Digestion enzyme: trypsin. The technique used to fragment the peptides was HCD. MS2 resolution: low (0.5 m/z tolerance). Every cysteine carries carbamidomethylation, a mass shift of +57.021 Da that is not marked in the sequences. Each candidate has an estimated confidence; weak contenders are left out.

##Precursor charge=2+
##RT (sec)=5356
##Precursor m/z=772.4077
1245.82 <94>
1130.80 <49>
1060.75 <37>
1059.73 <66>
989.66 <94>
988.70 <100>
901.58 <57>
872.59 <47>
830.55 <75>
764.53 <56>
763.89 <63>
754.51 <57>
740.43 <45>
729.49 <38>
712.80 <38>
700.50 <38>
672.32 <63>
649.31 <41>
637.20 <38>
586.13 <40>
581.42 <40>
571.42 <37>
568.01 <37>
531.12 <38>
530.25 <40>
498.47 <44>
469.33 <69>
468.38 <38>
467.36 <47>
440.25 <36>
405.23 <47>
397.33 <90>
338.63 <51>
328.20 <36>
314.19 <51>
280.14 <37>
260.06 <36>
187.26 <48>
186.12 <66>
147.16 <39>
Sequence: QGLDAASAESVLGGLR
Conf.: 90%
Modifications: none | Chemical formula: C64H110N20O24 | Monoisotopic mass: 1542.8002 Da | Mass error: +0.4 ppm | Share of listed intensity explained: 36% | Bond coverage: 7 of 15 | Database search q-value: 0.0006 | Protein: DUF937 domain-containing protein (DR_2529, Q9RRG3) | Protein positions: 8-23 | Protein's organism: Deinococcus radiodurans | Precursor neutral mass: 1542.801 Da
Fragment annotation: {"b2": 186.12, "b4-NH3": 397.33, "b5-H2O": 467.36, "parent-H2O 2+": 763.89, "y8": 830.55, "y9": 901.58, "y10": 988.70, "y11": 1059.73, "y11 iso1": 1060.75, "y12": 1130.80, "y13": 1245.82}